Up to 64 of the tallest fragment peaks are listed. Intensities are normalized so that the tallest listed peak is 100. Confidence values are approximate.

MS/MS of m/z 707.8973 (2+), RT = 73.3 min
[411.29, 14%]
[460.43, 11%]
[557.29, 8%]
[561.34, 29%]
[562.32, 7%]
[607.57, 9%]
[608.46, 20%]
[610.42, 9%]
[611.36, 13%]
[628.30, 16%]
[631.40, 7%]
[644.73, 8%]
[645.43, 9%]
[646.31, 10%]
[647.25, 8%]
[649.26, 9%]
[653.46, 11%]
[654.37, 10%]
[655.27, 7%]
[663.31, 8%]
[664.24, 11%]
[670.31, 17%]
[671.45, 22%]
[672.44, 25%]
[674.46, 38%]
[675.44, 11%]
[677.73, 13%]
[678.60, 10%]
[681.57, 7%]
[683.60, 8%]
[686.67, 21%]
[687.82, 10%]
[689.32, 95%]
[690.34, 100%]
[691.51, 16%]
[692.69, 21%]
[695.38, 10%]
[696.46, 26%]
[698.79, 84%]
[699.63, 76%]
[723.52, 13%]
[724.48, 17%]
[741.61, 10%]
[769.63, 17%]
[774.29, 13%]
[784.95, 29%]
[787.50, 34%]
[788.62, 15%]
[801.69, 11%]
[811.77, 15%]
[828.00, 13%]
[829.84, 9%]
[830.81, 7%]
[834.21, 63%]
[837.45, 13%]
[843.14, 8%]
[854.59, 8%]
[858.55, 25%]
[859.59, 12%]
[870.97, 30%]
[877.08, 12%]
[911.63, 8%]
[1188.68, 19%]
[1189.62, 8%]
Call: ILDNTAIITDLGR, 99%
Molecular formula: C61H107N17O21; Theoretical neutral mass: 1413.7827 Da; Explained intensity: 30%; Bond coverage: 6 of 12; Source protein: Metallophosphoesterase (BB_0471, O51427); Residues: 189-201; Measured neutral mass: 1413.780 Da; Residues whose order the peaks leave open: D3-T5, D10-R13
Fragment annotation: 460.43 = y4+, 561.34 = y5+, 674.46 = y6+, 787.50 = y7+, 858.55 = y8+, 1188.68 = y11+, 557.29 = b5+, 628.30 = b6+, 854.59 = b8+, 610.42 = b6-H2O+, 611.36 = b6-NH3+, 723.52 = b7-H2O+, 724.48 = b7-NH3+, 698.79 = parent-H2O++, 562.32 = y5+ iso1, 675.44 = y6+ iso1, 788.62 = y7+ iso1, 859.59 = y8+ iso1, 1189.62 = y11+ iso1

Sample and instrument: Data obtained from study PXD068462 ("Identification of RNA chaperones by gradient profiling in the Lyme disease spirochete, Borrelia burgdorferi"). The sample material stems from Borreliella burgdorferi. Gradient profiling of Borrelia burgdorferi lysate on a glycerol gradient to find RNA-binding proteins that co-sediment with small RNAs and nascent mRNAs. Proteins in each gradient fraction of one lysate were identified by label-free LC-MS/MS; candidate proteins were then tested for RNA chaperone activity in vitro. Sample details: run type: fraction series; strain: B31-5A4; material: cell lysate; medium: BSK-II medium; extract: glycerol gradient 10-40% fraction; fraction: fraction 7. Digestion enzyme: trypsin. MS/MS on LTQ Orbitrap Velos, fragmentation by CID. The fragment scans are low resolution (about ±0.5 m/z).